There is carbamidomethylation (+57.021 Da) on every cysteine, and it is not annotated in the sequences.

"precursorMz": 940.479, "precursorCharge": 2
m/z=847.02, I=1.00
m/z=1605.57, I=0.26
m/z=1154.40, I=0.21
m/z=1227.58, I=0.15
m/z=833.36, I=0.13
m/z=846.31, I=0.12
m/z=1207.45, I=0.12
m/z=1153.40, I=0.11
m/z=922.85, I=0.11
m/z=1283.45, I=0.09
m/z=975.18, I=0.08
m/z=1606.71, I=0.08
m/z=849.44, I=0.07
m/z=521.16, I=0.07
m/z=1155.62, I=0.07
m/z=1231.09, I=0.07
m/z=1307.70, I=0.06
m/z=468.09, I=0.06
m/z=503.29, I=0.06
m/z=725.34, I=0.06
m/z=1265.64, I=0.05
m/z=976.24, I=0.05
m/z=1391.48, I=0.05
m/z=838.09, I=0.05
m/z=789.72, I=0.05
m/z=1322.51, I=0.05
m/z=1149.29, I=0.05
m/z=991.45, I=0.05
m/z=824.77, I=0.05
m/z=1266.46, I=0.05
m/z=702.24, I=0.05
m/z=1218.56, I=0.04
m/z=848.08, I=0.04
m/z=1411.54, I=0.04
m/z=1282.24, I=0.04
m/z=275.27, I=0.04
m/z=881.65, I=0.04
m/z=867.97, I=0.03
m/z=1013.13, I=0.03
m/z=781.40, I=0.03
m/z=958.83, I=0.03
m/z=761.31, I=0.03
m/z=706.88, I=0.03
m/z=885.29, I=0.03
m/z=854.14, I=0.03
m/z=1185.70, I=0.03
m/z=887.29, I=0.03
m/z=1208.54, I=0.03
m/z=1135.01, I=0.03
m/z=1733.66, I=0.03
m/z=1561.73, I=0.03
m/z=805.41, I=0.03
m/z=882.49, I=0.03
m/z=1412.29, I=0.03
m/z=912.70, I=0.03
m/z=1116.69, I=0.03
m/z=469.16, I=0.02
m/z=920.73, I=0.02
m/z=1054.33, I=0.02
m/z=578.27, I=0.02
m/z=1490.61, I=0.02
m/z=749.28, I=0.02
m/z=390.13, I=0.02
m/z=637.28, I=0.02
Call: TLSGAQDSEAAFAKLDQK
Match confidence: firm, 99%
Theoretical neutral mass: 1878.9323 Da
Intensity explained: 23%
Cleavages seen: 11 of 17
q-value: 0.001
Source protein: Telomeric repeat-binding factor 2 (TERF2, Q15554)
Location: 336-353
Precursor neutral mass: 1878.943 Da
Assigned peaks: 1605.57 [b16], 833.36 [y16^2+], 1207.45 [y11], 1606.71 [b16 13C], 849.44 [y7], 503.29 [y4], 1322.51 [y12], 991.45 [y9], 702.24 [y6], 275.27 [y2], 761.31 [y14^2+], 1208.54 [y11 13C], 1733.66 [b17], 1561.73 [y15-NH3], 1490.61 [b15], 390.13 [y3]

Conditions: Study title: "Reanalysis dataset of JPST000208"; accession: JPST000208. The sample was prepared from Homo sapiens. Recorded for this sample: material: cultured cells; health: colorectal cancer; mixed cell lines: SW480 (non-metastatic) and SW620 (metastatic). The sample was digested using trypsin. Spectra from LTQ Orbitrap Velos. Fragments were measured at unit resolution, so match them within 0.5 m/z.